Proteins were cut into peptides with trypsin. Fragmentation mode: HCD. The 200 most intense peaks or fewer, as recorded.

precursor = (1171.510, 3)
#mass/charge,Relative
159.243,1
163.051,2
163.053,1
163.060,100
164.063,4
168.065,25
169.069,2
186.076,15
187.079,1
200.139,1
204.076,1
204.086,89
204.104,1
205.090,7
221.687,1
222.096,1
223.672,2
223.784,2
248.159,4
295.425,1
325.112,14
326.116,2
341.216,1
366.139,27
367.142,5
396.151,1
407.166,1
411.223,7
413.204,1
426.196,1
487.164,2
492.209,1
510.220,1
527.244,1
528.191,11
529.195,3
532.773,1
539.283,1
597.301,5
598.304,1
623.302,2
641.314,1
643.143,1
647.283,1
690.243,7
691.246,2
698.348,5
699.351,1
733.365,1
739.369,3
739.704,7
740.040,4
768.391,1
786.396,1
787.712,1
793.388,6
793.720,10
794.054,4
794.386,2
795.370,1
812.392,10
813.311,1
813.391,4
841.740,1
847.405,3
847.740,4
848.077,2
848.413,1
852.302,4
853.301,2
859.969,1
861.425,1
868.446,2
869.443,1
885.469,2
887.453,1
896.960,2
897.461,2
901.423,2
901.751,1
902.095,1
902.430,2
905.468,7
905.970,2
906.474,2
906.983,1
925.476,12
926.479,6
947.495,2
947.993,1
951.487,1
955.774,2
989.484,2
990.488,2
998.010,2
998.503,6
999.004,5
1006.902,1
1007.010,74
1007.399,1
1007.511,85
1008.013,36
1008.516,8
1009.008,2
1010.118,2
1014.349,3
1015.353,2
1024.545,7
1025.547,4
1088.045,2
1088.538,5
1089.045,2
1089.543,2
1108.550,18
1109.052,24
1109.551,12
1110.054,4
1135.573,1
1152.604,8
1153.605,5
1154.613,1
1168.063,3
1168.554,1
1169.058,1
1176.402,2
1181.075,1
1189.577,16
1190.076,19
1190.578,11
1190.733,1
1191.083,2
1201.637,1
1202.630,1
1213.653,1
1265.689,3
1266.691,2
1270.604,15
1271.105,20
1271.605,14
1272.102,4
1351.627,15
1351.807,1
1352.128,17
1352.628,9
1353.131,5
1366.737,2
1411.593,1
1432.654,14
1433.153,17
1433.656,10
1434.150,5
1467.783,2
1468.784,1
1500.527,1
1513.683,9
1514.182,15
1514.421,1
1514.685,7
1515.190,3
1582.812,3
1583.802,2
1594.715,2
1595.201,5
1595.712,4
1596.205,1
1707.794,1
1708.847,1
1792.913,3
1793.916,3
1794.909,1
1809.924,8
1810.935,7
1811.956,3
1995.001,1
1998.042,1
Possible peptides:
1) LN[Glycan:HexNAc2Hex8]DTTLQVLNTWYTK (prob. 90%)
PTMs: an N-glycan of composition HexNAc2Hex8 on N2
Bond coverage: 12 of 14
Neutral mass: 3511.508 Da
Residues whose order the peaks leave open: L1-N2, T14-K15
Fragment ions: 168.065: HexNAc-2H2O, 169.069: HexNAc-2H2O isotope, 186.076: HexNAc-H2O, 187.079: HexNAc-H2O isotope, 204.086: HexNAc, 205.090: HexNAc isotope, 248.159: y2, 341.216: internal LQV, 366.139: HexHexNAc, 367.142: HexHexNAc isotope, 411.223: y3, 426.196: b4-H2O, 527.244: b5-H2O, 528.191: Hex2HexNAc, 529.195: Hex2HexNAc isotope, 597.301: y4, 598.304: y4 isotope, 641.314: b6-NH3, 698.348: y5, 699.351: y5 isotope, 739.369: Y2 3+, 739.704: Y2 3+ isotope, 740.040: Y2 3+ 2nd isotope, 786.396: b7, 793.388: Y3 3+, 793.720: Y3 3+ isotope, 794.054: Y3 3+ 2nd isotope, 794.386: Y3 3+ 3rd isotope, 812.392: y6, 813.391: y6 isotope, 847.405: Y4 3+, 847.740: Y4 3+ isotope, 848.077: Y4 3+ 2nd isotope, 848.413: Y4 3+ 3rd isotope, 868.446: b8-NH3, 869.443: b8-NH3 isotope, 885.469: b8, 901.423: Y5 3+, 901.751: Y5 3+ isotope, 905.468: Y0 2+, 905.970: Y0 2+ isotope, 906.474: Y0 2+ 2nd isotope, 906.983: Y0 2+ 3rd isotope, 925.476: y7, 926.479: y7 isotope, 1007.010: Y1 2+, 1007.511: Y1 2+ isotope, 1008.013: Y1 2+ 2nd isotope, 1008.516: Y1 2+ 3rd isotope, 1024.545: y8, 1025.547: y8 isotope, 1108.550: Y2 2+, 1109.052: Y2 2+ isotope, 1109.551: Y2 2+ 2nd isotope, 1110.054: Y2 2+ 3rd isotope, 1135.573: y9-NH3, 1152.604: y9, 1153.605: y9 isotope, 1154.613: y9 2nd isotope, 1189.577: Y3 2+, 1190.076: Y3 2+ isotope, 1190.578: Y3 2+ 2nd isotope, 1191.083: Y3 2+ 3rd isotope, 1265.689: y10, 1266.691: y10 isotope, 1270.604: Y4 2+, 1271.105: Y4 2+ isotope, 1271.605: Y4 2+ 2nd isotope, 1272.102: Y4 2+ 3rd isotope, 1351.627: Y5 2+, 1352.128: Y5 2+ isotope, 1352.628: Y5 2+ 2nd isotope, 1353.131: Y5 2+ 3rd isotope, 1366.737: y11, 1467.783: y12, 1468.784: y12 isotope, 1582.812: y13, 1583.802: y13 isotope, 1809.924: Y0, 1810.935: Y0 isotope